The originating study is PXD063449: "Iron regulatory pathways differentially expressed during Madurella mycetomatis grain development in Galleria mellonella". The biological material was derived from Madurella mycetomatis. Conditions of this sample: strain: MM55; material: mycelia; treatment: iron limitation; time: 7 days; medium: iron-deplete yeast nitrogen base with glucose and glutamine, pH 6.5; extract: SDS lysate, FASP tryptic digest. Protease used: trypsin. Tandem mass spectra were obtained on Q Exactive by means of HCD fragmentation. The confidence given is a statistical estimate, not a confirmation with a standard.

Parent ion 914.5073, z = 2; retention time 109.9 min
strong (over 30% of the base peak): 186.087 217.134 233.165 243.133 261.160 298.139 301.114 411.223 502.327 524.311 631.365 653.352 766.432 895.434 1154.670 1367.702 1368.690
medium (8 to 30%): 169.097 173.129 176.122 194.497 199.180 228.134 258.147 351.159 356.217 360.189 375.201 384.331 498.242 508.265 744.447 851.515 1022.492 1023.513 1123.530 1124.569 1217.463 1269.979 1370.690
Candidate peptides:
1) FLNADLPAELIELLEK, probability 0.90
Mods: none
Monoisotopic mass: 1827.0030 Da
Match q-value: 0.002
From protein: Clathrin heavy chain (MMYC01_202947, A0A175WAT4)
Protein's organism: Madurella mycetomatis
Order not shown by the fragments: F1-L2, A4-L6, P7-L10, L13-K16
Peaks accounted for: [(502.33, "y4"), (631.37, "y5"), (744.45, "y6"), (1154.67, "y10"), (261.16, "b2"), (375.20, "b3"), (258.15, "y2-H2O"), (233.17, "a2"), (298.14, "internal PAE"), (301.11, "internal NAD"), (356.22, "internal ELI"), (411.22, "internal LPAE"), (524.31, "internal PAELI"), (653.35, "internal PAELIE")]